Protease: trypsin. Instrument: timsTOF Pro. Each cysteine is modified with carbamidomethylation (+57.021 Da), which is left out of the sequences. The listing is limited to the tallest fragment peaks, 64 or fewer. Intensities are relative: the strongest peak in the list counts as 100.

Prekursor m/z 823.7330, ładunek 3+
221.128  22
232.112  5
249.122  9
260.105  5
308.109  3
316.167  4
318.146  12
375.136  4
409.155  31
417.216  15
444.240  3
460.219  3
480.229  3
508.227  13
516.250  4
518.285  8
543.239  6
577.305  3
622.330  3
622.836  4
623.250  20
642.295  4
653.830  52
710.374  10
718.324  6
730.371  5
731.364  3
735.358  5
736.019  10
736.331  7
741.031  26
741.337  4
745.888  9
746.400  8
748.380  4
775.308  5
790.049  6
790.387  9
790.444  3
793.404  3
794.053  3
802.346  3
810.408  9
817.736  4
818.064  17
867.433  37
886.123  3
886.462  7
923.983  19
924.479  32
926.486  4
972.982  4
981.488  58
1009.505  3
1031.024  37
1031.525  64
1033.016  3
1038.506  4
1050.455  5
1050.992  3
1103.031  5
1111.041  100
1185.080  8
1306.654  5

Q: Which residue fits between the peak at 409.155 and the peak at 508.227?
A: The gap amounts to 99.072; the matching residue is valine (V) at residue mass 99.068.

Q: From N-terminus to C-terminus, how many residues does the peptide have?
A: Residues: 20.

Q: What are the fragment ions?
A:
y(4)+: 518.285
y(6)+ +PD: 730.371
y(7)+ +R: 886.462
y(10)+ +PWH: 1306.654
y(10)++: 653.830
y(11)++ +I: 710.374
y(12)++ +A: 745.888
y(13)++ +E: 810.408
y(14)++ +N: 867.433
y(15)++ +I: 923.983
y(16)++ +D: 981.488
y(17)++ +V: 1031.024
y(18)++ +C: 1111.041
y(18)+++: 741.031
y(19)+++ +F: 790.049
b(2)+ +TF: 249.122
b(3)+ +C: 409.155
b(4)+ +V: 508.227
b(5)+ +D: 623.250
b(6)+ +I: 736.331
b(9)+ +NEA: 1050.455
y(16)-NH3++: 972.982
b(6)-H2O+: 718.324
a(2)+: 221.128
a(4)+: 480.229
parent-H2O+++: 817.736
parent-NH3+++: 818.064
CV-CO internal: 232.112
CV internal: 260.105
FC internal: 308.109
CVD internal: 375.136
y(19)+++ M+1: 790.387
y(15)++ M+1: 924.479
y(17)++ M+1: 1031.525

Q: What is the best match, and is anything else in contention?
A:
#1 TFCVDINEAIPWHRPDLEQ[+0.9840]K, 95%